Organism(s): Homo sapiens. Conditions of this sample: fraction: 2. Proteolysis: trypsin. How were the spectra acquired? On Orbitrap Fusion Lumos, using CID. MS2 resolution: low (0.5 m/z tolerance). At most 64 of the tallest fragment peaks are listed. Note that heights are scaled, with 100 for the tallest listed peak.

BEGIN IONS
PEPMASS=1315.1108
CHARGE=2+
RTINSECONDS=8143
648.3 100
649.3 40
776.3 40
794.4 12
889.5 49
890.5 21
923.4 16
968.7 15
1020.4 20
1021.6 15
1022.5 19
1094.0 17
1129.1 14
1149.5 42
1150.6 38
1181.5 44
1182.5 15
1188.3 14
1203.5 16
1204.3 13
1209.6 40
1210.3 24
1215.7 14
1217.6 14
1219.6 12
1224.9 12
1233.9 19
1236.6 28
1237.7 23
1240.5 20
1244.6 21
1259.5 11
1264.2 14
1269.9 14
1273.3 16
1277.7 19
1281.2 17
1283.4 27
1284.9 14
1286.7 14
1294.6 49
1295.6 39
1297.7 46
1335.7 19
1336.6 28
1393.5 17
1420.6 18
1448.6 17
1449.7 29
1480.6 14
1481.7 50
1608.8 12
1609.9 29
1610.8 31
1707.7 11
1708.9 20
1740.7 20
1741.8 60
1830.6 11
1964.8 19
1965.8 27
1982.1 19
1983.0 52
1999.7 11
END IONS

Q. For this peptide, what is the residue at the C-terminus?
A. That is arginine (R).

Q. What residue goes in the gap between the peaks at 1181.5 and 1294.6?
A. The gap is 113.1, which matches leucine or isoleucine (L/I), residue mass 113.1.

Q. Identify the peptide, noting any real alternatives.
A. [TMT6plex]-GDMDQIMESVLC[Carbamidomethyl]VQYTEEPR
Est. probability: 99%

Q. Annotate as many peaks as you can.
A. 648.3 [b4], 649.3 [b4 isotope], 776.3 [b5], 794.4 [y6], 889.5 [b6], 890.5 [b6 isotope], 1020.4 [b7], 1149.5 [b8], 1150.6 [b8 isotope], 1181.5 [y9], 1182.5 [y9 isotope], 1219.6 [b9-NH3], 1236.6 [b9], 1237.7 [b9 isotope], 1294.6 [y10], 1295.6 [y10 isotope], 1335.7 [b10], 1448.6 [b11], 1480.6 [y12], 1608.8 [b12], 1609.9 [y13], 1610.8 [y13 isotope], 1707.7 [b13], 1740.7 [y14], 1982.1 [y16]